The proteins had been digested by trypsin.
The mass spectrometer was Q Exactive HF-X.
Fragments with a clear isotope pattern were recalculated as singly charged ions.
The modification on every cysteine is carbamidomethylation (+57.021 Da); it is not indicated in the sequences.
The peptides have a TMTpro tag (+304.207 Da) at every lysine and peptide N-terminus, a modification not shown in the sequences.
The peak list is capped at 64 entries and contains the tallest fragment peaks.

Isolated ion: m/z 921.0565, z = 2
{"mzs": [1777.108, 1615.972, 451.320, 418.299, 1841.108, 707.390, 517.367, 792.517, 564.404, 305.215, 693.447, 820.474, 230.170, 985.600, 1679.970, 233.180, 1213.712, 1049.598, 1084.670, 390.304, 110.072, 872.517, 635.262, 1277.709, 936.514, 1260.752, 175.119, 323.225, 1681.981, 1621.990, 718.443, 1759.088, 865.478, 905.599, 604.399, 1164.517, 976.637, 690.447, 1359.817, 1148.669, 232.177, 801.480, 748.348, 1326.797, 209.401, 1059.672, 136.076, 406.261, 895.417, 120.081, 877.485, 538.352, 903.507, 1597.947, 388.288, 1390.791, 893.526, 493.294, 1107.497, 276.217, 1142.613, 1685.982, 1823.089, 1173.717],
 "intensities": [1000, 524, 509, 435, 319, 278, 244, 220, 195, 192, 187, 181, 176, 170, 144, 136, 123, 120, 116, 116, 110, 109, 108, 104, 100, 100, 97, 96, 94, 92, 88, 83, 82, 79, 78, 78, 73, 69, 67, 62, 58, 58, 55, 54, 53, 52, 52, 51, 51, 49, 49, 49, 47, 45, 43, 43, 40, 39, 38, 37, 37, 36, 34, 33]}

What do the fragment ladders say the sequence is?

The 2+ precursor at m/z 921.0565 corresponds to a neutral mass of 1840.098 Da.

y fragments, read from the C-terminus, starting with one water and one proton (19.018):
y1 451.320: +432.302 = K(+304.21)
y2 564.404: +113.084 = L/I
y3 693.447: +129.043 = E
y4 792.517: +99.070 = V
y5 905.599: +113.082 = L/I
y6 976.637: +71.038 = A
Gap from the last y ion to MH+: 864.47 = a stretch of undetermined residues

The b ladder begins at 1.007 (a proton) and is read from the N-terminus:
b1 418.299: +417.292 = L/I with the terminal +304.21
b2 517.367: +99.068 = V
b3 604.399: +87.032 = S
b4 718.443: +114.044 = N
b5 865.478: +147.035 = M(+15.99)
b6 936.514: +71.036 = A
b7 1049.598: +113.084 = L/I
b8 1148.669: +99.071 = V
b9 1277.709: +129.040 = E
b10 1390.791: +113.082 = L/I
Step from the last b ion to MH+ less water: 432.30 = K(+304.21)

The peptide comes out as LVSNM(ox)AIVEIK, calculated mass 1840.099 Da. Caveat: nothing in these steps tells L from I.

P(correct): 99%
Peak assignments: y1 451.320 | y2 564.404 | y3 693.447 | y4 792.517 | y5 905.599 | y6 976.637 | b1 418.299 | b2 517.367 | b3 604.399 | b4 718.443 | b5 865.478 | b6 936.514 | b7 1049.598 | b8 1148.669 | b9 1277.709 | b10 1390.791 | y7-CH4SO 1059.672 | y8-CH4SO 1173.717 | y9-CH4SO 1260.752 | y10-CH4SO 1359.817 | b5-CH4SO 801.480 | b6-CH4SO 872.517 | b7-CH4SO 985.600 | b8-CH4SO 1084.670 | b9-CH4SO 1213.712 | b10-CH4SO 1326.797 | a1 390.304 | a4 690.447 | precursor 1841.108 | cleaved tag 305.215